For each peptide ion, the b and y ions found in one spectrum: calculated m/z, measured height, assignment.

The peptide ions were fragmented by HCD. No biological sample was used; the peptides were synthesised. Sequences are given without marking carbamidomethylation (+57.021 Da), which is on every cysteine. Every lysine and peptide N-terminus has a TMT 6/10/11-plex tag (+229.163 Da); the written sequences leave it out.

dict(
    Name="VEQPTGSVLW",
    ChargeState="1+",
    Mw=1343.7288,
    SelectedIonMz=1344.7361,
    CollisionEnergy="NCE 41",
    mz=np.array([205.097, 318.181, 329.239, 458.281, 586.340, 683.393, 784.440, 841.462, 928.494]),
    intensity=np.array([2, 2, 56, 100, 52, 4, 7, 10, 12]),
    assignment=["y1", "y2", "b1", "b2", "b3", "b4", "b5", "b6", "b7"]
)

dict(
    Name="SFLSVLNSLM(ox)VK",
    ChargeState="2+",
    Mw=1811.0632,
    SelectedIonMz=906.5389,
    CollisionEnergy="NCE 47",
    mz=np.array([317.202, 376.276, 464.271, 475.344, 577.355, 664.387, 735.464, 763.455, 876.539, 990.582, 1049.623, 1077.614]),
    intensity=np.array([82, 57, 94, 23, 65, 100, 26, 35, 20, 16, 3, 5]),
    assignment=["b1", "y1", "b2", "y2", "b3", "b4", "y4", "b5", "b6", "b7", "y7", "b8"]
)

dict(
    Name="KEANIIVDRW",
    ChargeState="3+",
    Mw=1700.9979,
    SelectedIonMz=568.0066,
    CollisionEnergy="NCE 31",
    mz=np.array([205.097, 294.218, 358.739, 361.198, 394.258, 451.279, 476.225, 507.821, 564.363, 575.294, 613.897, 671.411, 688.378, 801.462, 901.551, 915.505, 986.542]),
    intensity=np.array([4, 5, 18, 41, 14, 30, 3, 47, 60, 13, 21, 100, 19, 8, 4, 10, 11]),
    assignment=["y1", "b1++", "b2++", "y2", "b3++", "b4++", "y3", "b5++", "b6++", "y4", "b7++", "b8++", "y5", "y6", "b4", "y7", "y8"]
)

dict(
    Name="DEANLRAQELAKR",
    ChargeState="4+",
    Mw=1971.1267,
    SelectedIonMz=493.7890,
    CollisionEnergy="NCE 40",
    mz=np.array([175.119, 266.692, 302.211, 345.197, 358.753, 400.917, 423.274, 438.612, 464.756, 474.240, 476.626, 487.303, 500.305, 522.822, 543.320, 545.277, 564.304, 600.012, 603.414, 628.825, 659.320, 685.367, 716.498, 720.886, 749.954, 772.404]),
    intensity=np.array([75, 4, 9, 43, 93, 5, 14, 7, 21, 75, 2, 27, 38, 100, 57, 46, 38, 52, 2, 79, 50, 12, 2, 7, 2, 14]),
    assignment=["y1", "y2++", "y3++", "b1", "y4++", "y8+++", "y5++", "y9+++", "b6++", "b2", "y10+++", "y6++", "y11+++", "y7++", "y12+++", "b3", "b8++", "b12+++", "y3", "b9++", "b4", "b10++", "y4", "b11++", "y11++", "b5"]
)

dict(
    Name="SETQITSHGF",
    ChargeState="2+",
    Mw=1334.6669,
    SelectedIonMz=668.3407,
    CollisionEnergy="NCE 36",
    mz=np.array([166.086, 223.108, 317.202, 360.167, 446.245, 447.199, 547.292, 557.291, 585.801, 675.351, 788.435, 889.483, 976.515]),
    intensity=np.array([3, 2, 3, 30, 13, 7, 20, 4, 9, 100, 52, 53, 45]),
    assignment=["y1", "y2", "b1", "y3", "b2", "y4", "b3", "b8++", "b9++", "b4", "b5", "b6", "b7"]
)

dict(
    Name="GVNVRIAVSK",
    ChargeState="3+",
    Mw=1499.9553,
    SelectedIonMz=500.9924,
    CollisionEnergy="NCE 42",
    mz=np.array([287.192, 376.276, 378.240, 386.260, 434.782, 463.308, 470.301, 500.303, 519.835, 558.359, 562.376, 599.371, 607.893, 633.413, 746.497]),
    intensity=np.array([15, 43, 42, 36, 3, 96, 9, 100, 6, 7, 46, 30, 4, 66, 33]),
    assignment=["b1", "y1", "b5++", "b2", "b6++", "y2", "b7++", "b3", "b8++", "y8++", "y3", "b4", "y9++", "y4", "y5"]
)

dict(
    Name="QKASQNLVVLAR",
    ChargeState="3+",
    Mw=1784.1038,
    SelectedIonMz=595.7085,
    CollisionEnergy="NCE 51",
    mz=np.array([175.119, 246.156, 358.247, 359.240, 393.766, 437.282, 458.309, 501.311, 535.819, 557.377, 558.332, 614.874, 670.461, 715.487, 784.504, 873.556, 999.595, 1070.632, 1115.657]),
    intensity=np.array([100, 18, 28, 15, 21, 27, 18, 55, 17, 19, 88, 5, 7, 7, 6, 4, 4, 4, 6]),
    assignment=["y1", "y2", "b2++", "y3", "b3++", "b4++", "y4", "b5++", "y10++", "y5", "b6++", "b7++", "y6", "b2", "y7", "b4", "y9", "y10", "b6"]
)

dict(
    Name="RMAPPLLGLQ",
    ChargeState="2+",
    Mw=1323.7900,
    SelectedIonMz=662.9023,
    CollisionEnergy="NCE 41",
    mz=np.array([147.076, 260.160, 386.271, 391.731, 448.273, 504.815, 517.312, 533.326, 588.349, 640.403, 737.456, 782.454, 895.539, 1008.623, 1065.644]),
    intensity=np.array([76, 14, 15, 100, 52, 23, 9, 38, 16, 4, 6, 7, 46, 9, 43]),
    assignment=["y1", "y2", "b1", "b5++", "b6++", "b7++", "b2", "b8++", "b3", "y6", "y7", "b5", "b6", "b7", "b8"]
)

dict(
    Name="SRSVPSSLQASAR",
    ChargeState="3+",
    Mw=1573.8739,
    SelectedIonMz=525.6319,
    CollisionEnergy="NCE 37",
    mz=np.array([175.119, 237.155, 246.156, 266.646, 280.671, 317.202, 323.188, 330.206, 333.188, 378.732, 404.225, 422.248, 458.746, 465.764, 473.303, 522.306, 532.284, 560.335, 586.335, 621.854, 629.847, 645.368, 659.404, 665.370, 700.888, 732.400, 819.432, 843.489, 916.485, 930.521, 1015.553, 1043.605, 1102.585, 1171.663]),
    intensity=np.array([74, 36, 8, 2, 44, 3, 2, 17, 19, 10, 57, 16, 27, 49, 3, 54, 79, 4, 100, 54, 2, 32, 9, 41, 22, 39, 44, 3, 64, 11, 15, 8, 8, 2]),
    assignment=["y1", "b2++", "y2", "y5++", "b3++", "b1", "y6++", "b4++", "y3", "b5++", "y4", "b6++", "y9++", "b7++", "b2", "b8++", "y5", "b3", "b9++", "b10++", "y12++", "y6", "b4", "b11++", "b12++", "y7", "y8", "b6", "y9", "b7", "y10", "b8", "y11", "b9"]
)

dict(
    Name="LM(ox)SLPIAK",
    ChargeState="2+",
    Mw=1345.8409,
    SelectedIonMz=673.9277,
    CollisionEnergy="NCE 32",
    mz=np.array([329.228, 343.254, 376.276, 447.313, 490.290, 560.397, 577.322, 657.450, 690.406, 770.534, 787.459, 857.566, 900.543, 971.580, 1004.601]),
    intensity=np.array([2, 28, 22, 20, 9, 3, 13, 100, 33, 13, 2, 16, 5, 5, 8]),
    assignment=["y4++", "b1", "y1", "y2", "b2", "y3", "b3", "y4", "b4", "y5", "b5", "y6", "b6", "b7", "y7"]
)

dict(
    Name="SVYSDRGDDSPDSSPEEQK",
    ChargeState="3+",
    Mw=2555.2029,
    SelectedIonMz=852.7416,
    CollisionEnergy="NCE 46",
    mz=np.array([317.202, 376.276, 416.271, 469.251, 504.334, 555.275, 579.334, 612.788, 633.377, 656.304, 666.366, 762.344, 781.393, 859.472, 946.504, 1033.536, 1109.542, 1224.569]),
    intensity=np.array([100, 82, 88, 8, 53, 48, 66, 78, 38, 8, 22, 28, 56, 42, 8, 11, 8, 20]),
    assignment=["b1", "y1", "b2", "b6++", "y2", "b8++", "b3", "b9++", "y3", "b10++", "b4", "b12++", "b5", "y5", "y6", "y7", "b8", "b9"]
)

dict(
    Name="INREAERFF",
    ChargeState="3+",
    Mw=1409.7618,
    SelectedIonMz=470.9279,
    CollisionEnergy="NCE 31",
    mz=np.array([166.086, 307.203, 313.155, 343.254, 371.724, 407.243, 469.256, 471.764, 549.815, 598.298, 669.336, 798.378, 942.521]),
    intensity=np.array([46, 10, 15, 3, 25, 24, 36, 93, 5, 83, 100, 29, 7]),
    assignment=["y1", "b3++", "y2", "b1", "b4++", "b5++", "y3", "b6++", "b7++", "y4", "y5", "y6", "b6"]
)